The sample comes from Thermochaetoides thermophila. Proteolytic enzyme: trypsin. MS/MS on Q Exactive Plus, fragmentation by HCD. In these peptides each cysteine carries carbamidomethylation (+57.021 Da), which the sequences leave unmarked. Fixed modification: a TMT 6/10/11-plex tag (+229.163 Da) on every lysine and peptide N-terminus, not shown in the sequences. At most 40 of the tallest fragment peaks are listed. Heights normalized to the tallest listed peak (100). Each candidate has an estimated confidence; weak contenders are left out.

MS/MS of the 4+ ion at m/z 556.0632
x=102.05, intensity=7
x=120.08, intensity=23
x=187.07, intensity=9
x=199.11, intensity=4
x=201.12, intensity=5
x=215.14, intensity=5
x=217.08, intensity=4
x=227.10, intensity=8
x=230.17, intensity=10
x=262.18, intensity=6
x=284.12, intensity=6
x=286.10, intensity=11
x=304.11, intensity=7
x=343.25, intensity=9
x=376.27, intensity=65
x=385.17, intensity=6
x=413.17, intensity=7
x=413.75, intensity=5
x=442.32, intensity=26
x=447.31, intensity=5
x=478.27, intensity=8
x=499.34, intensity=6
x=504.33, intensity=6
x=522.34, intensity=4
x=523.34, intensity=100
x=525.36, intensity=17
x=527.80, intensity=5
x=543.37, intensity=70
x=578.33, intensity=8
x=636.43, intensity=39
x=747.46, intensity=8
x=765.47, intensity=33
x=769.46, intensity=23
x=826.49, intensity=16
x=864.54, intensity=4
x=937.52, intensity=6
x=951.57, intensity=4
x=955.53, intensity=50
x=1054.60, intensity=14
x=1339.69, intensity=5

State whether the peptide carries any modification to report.
No modification to report.

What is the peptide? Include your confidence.
#1 LVTPEGEVTDSVELFK [99%]

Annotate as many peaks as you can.
376.27	y1 +K
523.34	y2 +F
262.18	y2²⁺
636.43	y3 +L
765.47	y4 +E
864.54	y5 +V
951.57	y6 +S
343.25	b1 +L
442.32	b2 +V
543.37	b3 +T
769.46	b5 +PE
826.49	b6 +G
955.53	b7 +E
1054.60	b8 +V
747.46	y4-H2O
525.36	b3-H2O
937.52	b7-H2O
1339.69	b11-H2O
187.07	int EG
199.11	int TP
201.12	int VT
217.08	int TD
227.10	int PE
284.12	int PEG
286.10	int TDS-H2O
304.11	int TDS
385.17	int TPEG
413.17	int PEGE
102.05	immonium E
120.08	immonium F
230.17	intact tag

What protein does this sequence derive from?
Argininosuccinate synthase (CTHT_0016030, G0S254, Chaetomium thermophilum), residues 260 to 275.

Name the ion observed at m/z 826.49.
m/z 826.49 represents b6, namely the first 6 residues (LVTPEG), charge 1+.